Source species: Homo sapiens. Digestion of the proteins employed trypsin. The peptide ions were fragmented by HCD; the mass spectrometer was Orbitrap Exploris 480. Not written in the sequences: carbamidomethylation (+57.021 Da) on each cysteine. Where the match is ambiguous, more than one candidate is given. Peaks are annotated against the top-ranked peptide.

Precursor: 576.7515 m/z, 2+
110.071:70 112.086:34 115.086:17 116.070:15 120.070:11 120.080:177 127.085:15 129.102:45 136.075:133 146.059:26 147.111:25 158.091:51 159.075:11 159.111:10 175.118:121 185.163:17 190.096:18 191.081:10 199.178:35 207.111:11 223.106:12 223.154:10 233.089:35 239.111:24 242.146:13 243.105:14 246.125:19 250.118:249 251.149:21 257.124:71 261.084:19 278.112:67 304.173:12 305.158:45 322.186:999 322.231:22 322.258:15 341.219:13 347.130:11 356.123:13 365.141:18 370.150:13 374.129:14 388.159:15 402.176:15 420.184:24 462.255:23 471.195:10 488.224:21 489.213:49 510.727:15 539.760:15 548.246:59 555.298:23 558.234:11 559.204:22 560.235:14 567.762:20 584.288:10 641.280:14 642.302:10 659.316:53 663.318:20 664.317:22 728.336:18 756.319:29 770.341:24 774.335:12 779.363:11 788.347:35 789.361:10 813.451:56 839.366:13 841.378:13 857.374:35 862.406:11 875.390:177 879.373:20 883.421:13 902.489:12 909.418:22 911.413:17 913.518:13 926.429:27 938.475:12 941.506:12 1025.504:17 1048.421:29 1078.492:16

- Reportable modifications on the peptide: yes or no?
  No modification to report.

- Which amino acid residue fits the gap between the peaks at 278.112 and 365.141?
  gap=87.029; residue=serine (S); residue mass=87.032

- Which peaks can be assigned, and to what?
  [(257.124, "y2"), (388.159, "y3"), (489.213, "y4"), (659.316, "y6"), (788.347, "y7"), (875.390, "y8"), (278.112, "b2"), (365.141, "b3"), (239.111, "y2-H2O"), (370.150, "y3-H2O"), (471.195, "y4-H2O"), (584.288, "y5-H2O"), (770.341, "y7-H2O"), (857.374, "y8-H2O"), (510.727, "y9-H2O²⁺"), (261.084, "b2-NH3"), (347.130, "b3-H2O"), (250.118, "a2"), (110.071, "imm H"), (136.075, "imm Y")]

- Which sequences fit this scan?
  1. NYSEGLTMHT (prob. 0.99)

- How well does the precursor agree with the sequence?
  Since the calculated m/z is 576.7531, the error works out to -2.8 ppm.

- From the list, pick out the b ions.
  b2 and b3.

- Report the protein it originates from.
  Protein transport protein Sec31A (SEC31A, O94979), residues 1181 to 1190.

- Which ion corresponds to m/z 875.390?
  m/z 875.390 = y8; the last 8 residues (SEGLTMHT), charge 1+.